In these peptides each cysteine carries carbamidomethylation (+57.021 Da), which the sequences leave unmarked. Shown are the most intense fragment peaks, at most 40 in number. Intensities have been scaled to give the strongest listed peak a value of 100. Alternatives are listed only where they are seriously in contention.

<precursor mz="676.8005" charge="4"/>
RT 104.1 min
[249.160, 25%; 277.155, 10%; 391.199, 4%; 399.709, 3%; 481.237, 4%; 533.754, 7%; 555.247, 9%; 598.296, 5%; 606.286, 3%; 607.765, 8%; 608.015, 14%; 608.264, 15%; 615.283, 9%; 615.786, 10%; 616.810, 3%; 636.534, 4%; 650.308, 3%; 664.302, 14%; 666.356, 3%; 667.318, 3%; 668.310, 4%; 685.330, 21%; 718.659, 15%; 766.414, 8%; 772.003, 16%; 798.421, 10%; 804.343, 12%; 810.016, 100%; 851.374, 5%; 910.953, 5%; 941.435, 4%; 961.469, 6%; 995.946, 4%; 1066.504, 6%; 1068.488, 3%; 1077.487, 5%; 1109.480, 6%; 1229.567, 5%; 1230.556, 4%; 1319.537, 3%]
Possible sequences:
* YINCYGCETHALLPYDQYMHR (90%)
Modified residues: only the fixed ones
Molecular formula: C119H170N32O35S3
Error: +2.2 ppm
Protein: Glucose-6-phosphate isomerase (Gpi, P06745)
Position in protein: 327-347
Protein's organism: Mus musculus
Cleavage: one end was not made by the enzyme
Order taken from the database: Y1-I2, G6-L13, P14-Q17, Y18-R21
Matched peaks: 606.286 = y4, 1109.480 = y8, 555.247 = y8(2+), 995.946 = y16(2+), 664.302 = y16(3+), 1077.487 = y17(2+), 718.659 = y17(3+), 772.003 = y18(3+), 810.016 = y19(3+), 607.765 = y19(4+), 277.155 = b2, 391.199 = b3, 1068.488 = y17-18(2+), 249.160 = a2, 608.015 = y19(4+)+i, 608.264 = y19(4+)+2i

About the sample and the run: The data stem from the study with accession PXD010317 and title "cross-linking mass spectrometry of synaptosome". The sample analysed here came from Mus musculus. Sample details: run type: fraction series; strain: C57BL/6; material: cerebellum; extract: synaptosome fraction; treatment: DSSO cross-linking; fraction: SCX fraction 19. Proteolysis was carried out with trypsin. Data were collected with CID fragmentation on LTQ Orbitrap Elite.